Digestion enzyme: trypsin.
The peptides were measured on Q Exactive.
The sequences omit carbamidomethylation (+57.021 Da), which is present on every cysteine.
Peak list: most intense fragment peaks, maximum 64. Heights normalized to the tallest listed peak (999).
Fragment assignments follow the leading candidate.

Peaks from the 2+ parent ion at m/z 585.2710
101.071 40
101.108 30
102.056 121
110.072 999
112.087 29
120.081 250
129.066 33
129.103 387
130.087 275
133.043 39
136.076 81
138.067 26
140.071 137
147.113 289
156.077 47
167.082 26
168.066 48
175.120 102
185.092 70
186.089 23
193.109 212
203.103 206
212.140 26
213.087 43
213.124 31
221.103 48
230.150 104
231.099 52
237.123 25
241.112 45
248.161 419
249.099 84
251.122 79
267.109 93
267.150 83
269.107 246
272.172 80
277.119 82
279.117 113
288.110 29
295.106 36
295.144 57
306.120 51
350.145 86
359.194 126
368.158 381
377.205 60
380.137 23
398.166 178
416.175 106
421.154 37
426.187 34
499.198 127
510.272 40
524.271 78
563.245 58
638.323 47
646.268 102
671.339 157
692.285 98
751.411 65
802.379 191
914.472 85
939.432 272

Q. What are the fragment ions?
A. {"101.108": "imm(K)", "102.056": "imm(E)", "110.072": "imm(H)", "120.081": "imm(F)", "129.103": "y1-H2O", "130.087": "y1-NH3", "147.113": "y1", "203.103": "a2", "213.087": "b2-H2O", "230.150": "y2-H2O", "231.099": "b2", "241.112": "int HM-CO", "248.161": "y2", "249.099": "int EH-H2O", "251.122": "int MF-CO", "267.109": "int EH", "267.150": "int FF-CO", "269.107": "int HM", "277.119": "int FE", "279.117": "int MF", "295.144": "int FF", "350.145": "b3-H2O", "359.194": "y3-H2O", "368.158": "b3", "377.205": "y3", "416.175": "int HMF", "426.187": "int MFF", "499.198": "b4", "524.271": "y4", "563.245": "int HMFF", "646.268": "b5", "671.339": "y5", "802.379": "y6", "939.432": "y7"}

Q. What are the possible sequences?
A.
#1 TEHMFFETK, 99%

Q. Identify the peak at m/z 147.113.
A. That's y1 at m/z 147.113, in other words the last residue (K), charge 1+.

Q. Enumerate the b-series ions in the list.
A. b2, b3, b4 and b5.

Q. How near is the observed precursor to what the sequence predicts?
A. The computed m/z is 585.2684; the error is therefore +4.4 ppm.

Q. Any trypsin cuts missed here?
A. Missed cleavages: none.